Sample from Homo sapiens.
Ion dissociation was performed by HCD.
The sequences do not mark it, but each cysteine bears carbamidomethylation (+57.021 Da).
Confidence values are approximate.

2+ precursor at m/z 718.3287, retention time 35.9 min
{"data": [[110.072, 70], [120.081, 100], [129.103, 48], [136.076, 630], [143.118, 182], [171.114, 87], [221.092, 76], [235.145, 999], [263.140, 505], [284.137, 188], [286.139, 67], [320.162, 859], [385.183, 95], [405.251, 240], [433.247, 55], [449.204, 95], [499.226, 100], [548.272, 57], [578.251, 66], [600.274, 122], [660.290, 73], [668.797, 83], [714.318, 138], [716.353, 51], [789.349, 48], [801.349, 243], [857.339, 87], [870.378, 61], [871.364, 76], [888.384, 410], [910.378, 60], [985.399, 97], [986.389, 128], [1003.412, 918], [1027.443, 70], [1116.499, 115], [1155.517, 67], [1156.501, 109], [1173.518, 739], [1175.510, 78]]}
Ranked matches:
1. VYGIDSSNTNTHGA (secure)
Modifications: none
Elemental formula: C59H90N18O24
Theoretical neutral mass: 1434.6375 Da
Mass error: +3.7 ppm
Intensity explained: 93%
From protein: Probable methyltransferase-like protein 25 (METTL25, Q8N6Q8)
Taxon: Homo sapiens
Residues whose order the peaks leave open: H12-A14
Ions assigned: 110.072 immonium H | 136.076 immonium Y | 143.118 GI-CO internal | 171.114 GI internal | 221.092 YG internal | 235.145 a2 | 263.140 b2 | 284.137 y3 | 286.139 GID internal | 320.162 b3 | 385.183 y4 | 405.251 a4 | 433.247 b4 | 449.204 YGID internal | 499.226 y5 | 548.272 b5 | 578.251 y12-H2O++ | 600.274 y6 | 660.290 y13-NH3++ | 668.797 y13++ | 714.318 y7 | 801.349 y8 | 870.378 y9-H2O | 871.364 y9-NH3 | 888.384 y9 | 985.399 y10-H2O | 986.389 y10-NH3 | 1003.412 y10 | 1116.499 y11 | 1155.517 y12-H2O | 1156.501 y12-NH3 | 1173.518 y12